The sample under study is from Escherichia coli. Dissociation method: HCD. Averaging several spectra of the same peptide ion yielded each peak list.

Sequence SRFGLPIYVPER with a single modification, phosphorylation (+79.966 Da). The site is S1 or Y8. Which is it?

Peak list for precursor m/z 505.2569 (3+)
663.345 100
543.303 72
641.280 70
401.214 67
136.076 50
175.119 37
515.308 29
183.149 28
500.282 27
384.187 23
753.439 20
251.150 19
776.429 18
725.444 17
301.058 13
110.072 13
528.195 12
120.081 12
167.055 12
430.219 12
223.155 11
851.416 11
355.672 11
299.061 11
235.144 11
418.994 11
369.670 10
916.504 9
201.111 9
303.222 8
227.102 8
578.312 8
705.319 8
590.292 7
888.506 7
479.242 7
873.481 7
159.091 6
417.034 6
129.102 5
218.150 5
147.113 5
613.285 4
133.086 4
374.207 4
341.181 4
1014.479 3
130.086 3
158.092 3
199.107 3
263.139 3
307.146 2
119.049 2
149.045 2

It is on S1, making the peptide S(+79.97)RFGLPIYVPER. b5 at 641.280, y5 at 663.345 and y6 at 776.429: consistent with S1, not with Y8.

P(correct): 0.99
Fragment assignments: y1 at 175.119, y3 at 401.214, y3++ at 201.111, y4 at 500.282, y5 at 663.345, y6 at 776.429, y7 at 873.481, b4 at 528.195, b5 at 641.280, b6++ at 369.670, b7 at 851.416, b8 at 1014.479, y1-NH3 at 158.092, y3-NH3 at 384.187, b4-H3PO4 at 430.219, b5-H3PO4 at 543.303, b7-H3PO4 at 753.439, b8-H3PO4 at 916.504, a5 at 613.285, internal-PE-CO at 199.107, internal-PE at 227.102, internal-YV-CO at 235.144, internal-YV at 263.139, internal-PIY at 374.207, immonium F at 120.081, immonium Y at 136.076